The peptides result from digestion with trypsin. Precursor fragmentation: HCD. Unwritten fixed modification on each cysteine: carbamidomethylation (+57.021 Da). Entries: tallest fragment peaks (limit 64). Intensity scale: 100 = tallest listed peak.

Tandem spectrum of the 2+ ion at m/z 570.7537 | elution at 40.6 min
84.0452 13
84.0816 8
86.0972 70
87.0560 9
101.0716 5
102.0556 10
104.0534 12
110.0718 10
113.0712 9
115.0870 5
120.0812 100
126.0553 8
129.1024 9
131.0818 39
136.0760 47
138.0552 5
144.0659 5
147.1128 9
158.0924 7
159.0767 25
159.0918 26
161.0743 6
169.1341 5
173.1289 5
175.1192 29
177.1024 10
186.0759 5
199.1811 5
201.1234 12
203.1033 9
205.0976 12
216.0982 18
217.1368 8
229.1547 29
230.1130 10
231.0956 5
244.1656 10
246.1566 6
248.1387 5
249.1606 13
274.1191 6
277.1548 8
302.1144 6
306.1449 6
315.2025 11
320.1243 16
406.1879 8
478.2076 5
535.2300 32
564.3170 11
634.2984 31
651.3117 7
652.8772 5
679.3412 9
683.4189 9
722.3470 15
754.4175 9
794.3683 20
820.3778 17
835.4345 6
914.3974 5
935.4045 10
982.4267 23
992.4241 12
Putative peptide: SAGMDDELFR
Certainty: 0.95
Also possible: none
Mods: none
Theoretical neutral mass: 1139.4917 Da
Explained intensity: 42%
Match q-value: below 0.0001
Precursor neutral mass: 1139.493 Da
Labelled peaks: 84.0452: immonium E-H2O | 86.0972: immonium L/I | 102.0556: immonium E | 104.0534: immonium M | 120.0812: immonium F | 131.0818: a(2) | 158.0924: y(1)-NH3 | 159.0767: b(2) | 175.1192: y(1) | 216.0982: b(3) | 564.3170: y(4) | 679.3412: y(5) | 794.3683: y(6) | 982.4267: y(8)
Probable second peptide in the scan: FGDWVECAR, charge 2, m/z 570.25; its peaks: 205.0976: b(2) | 246.1566: y(2) | 320.1243: b(3) | 406.1879: y(3) | 535.2300: y(4) | 634.2984: y(5) | 820.3778: y(6) | 935.4045: y(7) | 992.4241: y(8)